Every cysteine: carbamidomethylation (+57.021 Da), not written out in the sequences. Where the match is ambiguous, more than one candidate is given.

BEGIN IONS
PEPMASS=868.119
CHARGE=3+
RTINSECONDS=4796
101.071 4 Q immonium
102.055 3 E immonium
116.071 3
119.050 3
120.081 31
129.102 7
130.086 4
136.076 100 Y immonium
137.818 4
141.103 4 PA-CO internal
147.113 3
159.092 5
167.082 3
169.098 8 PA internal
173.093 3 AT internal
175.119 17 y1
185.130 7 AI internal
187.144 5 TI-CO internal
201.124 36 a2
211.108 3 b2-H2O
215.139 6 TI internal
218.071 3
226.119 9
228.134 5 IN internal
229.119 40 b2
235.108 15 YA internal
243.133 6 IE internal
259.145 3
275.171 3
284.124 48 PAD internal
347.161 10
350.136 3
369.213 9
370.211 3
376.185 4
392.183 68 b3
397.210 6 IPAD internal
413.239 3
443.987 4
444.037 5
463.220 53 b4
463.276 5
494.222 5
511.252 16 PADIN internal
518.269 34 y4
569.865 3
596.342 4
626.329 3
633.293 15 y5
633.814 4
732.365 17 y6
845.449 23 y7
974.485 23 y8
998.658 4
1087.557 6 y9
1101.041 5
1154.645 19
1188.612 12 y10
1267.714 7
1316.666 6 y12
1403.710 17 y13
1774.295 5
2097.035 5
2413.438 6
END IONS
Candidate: DLYAIPADINLSGATIELVDQQSR (99%)
Theoretical neutral mass: 2601.3286 Da
Matched intensity: 75%
Bonds covered: 13 of 23
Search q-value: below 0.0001
From protein: AAA domain-containing protein (HMPREF9195_00252, A0AA87NRS5)
Neutral mass: 2601.335 Da
Stretches of unproven order: D1-L2, I5-L11, G13-A14, Q21-S23

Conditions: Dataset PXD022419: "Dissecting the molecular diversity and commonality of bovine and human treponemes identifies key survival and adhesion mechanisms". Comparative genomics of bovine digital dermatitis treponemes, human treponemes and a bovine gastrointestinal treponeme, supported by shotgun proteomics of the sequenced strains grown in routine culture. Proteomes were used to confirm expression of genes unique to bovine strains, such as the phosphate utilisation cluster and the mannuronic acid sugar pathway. The sample: material: cell pellet. Proteins were proteolysed with trypsin. Mass spectrometer used: Q Exactive.